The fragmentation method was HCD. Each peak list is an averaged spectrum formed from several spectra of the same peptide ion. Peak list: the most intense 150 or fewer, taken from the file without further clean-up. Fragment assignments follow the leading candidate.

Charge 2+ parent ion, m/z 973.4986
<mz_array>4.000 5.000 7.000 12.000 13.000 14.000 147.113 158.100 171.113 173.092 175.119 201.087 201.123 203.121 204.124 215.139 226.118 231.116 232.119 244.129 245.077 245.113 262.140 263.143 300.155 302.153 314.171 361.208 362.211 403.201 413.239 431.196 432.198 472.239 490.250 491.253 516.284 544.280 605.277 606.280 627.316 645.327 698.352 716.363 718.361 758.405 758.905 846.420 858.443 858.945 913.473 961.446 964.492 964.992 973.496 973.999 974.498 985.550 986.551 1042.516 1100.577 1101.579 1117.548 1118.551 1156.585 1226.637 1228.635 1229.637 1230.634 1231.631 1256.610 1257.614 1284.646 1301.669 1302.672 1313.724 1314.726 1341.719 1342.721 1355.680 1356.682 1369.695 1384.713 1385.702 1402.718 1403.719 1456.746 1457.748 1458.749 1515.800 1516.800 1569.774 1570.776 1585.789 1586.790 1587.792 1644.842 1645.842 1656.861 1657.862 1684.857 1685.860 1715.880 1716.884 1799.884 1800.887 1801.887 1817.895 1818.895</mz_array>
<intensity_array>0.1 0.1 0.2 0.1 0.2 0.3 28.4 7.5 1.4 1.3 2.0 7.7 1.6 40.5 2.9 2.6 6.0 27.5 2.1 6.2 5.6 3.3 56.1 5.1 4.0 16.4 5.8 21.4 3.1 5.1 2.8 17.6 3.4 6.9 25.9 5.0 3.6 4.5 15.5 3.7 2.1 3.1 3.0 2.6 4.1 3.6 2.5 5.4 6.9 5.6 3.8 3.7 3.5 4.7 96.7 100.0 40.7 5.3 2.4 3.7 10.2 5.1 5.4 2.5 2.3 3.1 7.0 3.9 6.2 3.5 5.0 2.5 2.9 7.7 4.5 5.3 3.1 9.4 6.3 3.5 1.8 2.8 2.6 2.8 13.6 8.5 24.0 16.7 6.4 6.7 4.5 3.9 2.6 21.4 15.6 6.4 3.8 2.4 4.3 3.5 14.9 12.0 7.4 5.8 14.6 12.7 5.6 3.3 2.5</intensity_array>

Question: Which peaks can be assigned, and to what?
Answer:
y_1 +K: 147.113
y_2 +D: 262.140
y_3 +V: 361.208
y_4 +E: 490.250
y_5 +D: 605.277
y_6 +I: 718.361
y_7 +Q: 846.420
y_8 +D: 961.446
y_9 +R: 1117.548
y_10 +L: 1230.634
y_11 +A: 1301.669
y_12 +T: 1402.718
y_13 +L: 1515.800
y_13++: 758.405
y_14 +E: 1644.842
y_15 +A: 1715.880
y_15++: 858.443
b_2 +MV: 231.116
b_3 +A: 302.153
b_4 +E: 431.196
b_5 +L: 544.280
b_6 +T: 645.327
b_7 +A: 716.363
b_9 +LR: 985.550
b_10 +D: 1100.577
b_11 +Q: 1228.635
b_12 +I: 1341.719
b_13 +D: 1456.746
b_14 +E: 1585.789
b_15 +V: 1684.857
b_16 +D: 1799.884
y_2-H2O: 244.129
y_2-NH3: 245.113
y_4-H2O: 472.239
y_11-NH3: 1284.646
y_12-H2O: 1384.713
y_12-NH3: 1385.702
b_6-H2O: 627.316
b_7-H2O: 698.352
a_2: 203.121
a_4: 403.201
a_5: 516.284
a_12: 1313.724
a_15: 1656.861
precursor-H2O++: 964.492
precursor-NH3++: 964.992
precursor++: 973.496
int. VA: 171.113
int. TA: 173.092
int. AE: 201.087
int. LT: 215.139
int. DE: 245.077
int. VAE: 300.155
int. AEL: 314.171
int. VAEL: 413.239
a_2 iso1: 204.124
b_2 iso1: 232.119
y_2 iso1: 263.143
y_3 iso1: 362.211
b_4 iso1: 432.198
y_4 iso1: 491.253
y_5 iso1: 606.280
y_13++ iso1: 758.905
y_15++ iso1: 858.945
precursor++ iso1: 973.999
precursor++ iso2: 974.498
b_9 iso1: 986.551
b_10 iso1: 1101.579
y_9 iso1: 1118.551
b_11 iso1: 1229.637
y_10 iso1: 1231.631
y_11 iso1: 1302.672
a_12 iso1: 1314.726
b_12 iso1: 1342.721
y_12 iso1: 1403.719
b_13 iso1: 1457.748
b_13 iso2: 1458.749
y_13 iso1: 1516.800
b_14 iso1: 1586.790
b_14 iso2: 1587.792
y_14 iso1: 1645.842
a_15 iso1: 1657.862
b_15 iso1: 1685.860
y_15 iso1: 1716.884
b_16 iso1: 1800.887
b_16 iso2: 1801.887

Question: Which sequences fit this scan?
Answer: MVAELTALRDQIDEVDK, firm, 99%

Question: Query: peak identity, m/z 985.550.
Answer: m/z 985.550: b_9, the first 9 residues (MVAELTALR), charge 1+.

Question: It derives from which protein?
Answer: T-protein (tyrA, P07023), residues 1 to 17.

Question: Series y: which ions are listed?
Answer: y1, y2, y3, y4, y5, y6, y7, y8, y9, y10, y11, y12, y13, y14 and y15.